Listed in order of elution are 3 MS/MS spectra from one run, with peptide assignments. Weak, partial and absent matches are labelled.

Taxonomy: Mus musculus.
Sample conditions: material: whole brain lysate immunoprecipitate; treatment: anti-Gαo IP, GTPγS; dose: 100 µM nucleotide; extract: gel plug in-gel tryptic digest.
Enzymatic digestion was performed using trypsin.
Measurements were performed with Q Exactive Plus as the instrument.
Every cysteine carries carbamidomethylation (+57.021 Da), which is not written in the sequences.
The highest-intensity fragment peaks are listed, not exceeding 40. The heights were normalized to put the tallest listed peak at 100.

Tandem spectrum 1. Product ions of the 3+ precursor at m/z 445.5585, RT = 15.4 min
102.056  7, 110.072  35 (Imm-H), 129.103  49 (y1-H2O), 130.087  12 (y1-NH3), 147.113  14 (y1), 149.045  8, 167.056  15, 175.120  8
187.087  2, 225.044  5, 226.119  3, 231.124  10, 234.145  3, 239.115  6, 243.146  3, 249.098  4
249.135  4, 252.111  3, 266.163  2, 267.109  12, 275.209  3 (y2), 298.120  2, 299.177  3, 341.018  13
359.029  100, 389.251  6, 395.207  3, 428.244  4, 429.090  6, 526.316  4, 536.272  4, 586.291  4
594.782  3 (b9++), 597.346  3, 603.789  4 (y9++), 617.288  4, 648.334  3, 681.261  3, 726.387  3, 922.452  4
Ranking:
#1 KTHQYNQCKK: low, 50%
Observed mass: 1333.654 Da

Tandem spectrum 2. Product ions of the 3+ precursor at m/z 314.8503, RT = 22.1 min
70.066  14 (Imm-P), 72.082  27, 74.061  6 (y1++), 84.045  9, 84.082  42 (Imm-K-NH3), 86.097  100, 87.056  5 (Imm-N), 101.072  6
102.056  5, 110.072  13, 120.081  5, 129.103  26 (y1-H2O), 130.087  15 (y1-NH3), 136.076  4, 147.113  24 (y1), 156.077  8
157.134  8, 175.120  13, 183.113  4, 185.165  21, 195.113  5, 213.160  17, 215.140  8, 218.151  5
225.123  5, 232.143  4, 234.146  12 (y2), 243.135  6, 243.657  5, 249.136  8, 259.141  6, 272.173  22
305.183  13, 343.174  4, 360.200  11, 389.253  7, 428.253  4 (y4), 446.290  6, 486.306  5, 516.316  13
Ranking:
#1 KSGNKPPSK: low, 45%
Observed mass: 941.529 Da

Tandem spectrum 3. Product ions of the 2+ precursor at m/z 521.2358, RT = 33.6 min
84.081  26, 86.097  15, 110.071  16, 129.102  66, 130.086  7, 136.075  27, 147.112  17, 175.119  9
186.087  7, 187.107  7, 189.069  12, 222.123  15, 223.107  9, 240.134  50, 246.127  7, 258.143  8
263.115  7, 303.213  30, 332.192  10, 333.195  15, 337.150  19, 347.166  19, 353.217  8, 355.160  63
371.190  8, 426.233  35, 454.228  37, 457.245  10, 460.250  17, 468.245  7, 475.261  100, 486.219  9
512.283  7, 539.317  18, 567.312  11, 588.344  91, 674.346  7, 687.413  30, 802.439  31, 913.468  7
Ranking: unknown
Observed mass: 1040.457 Da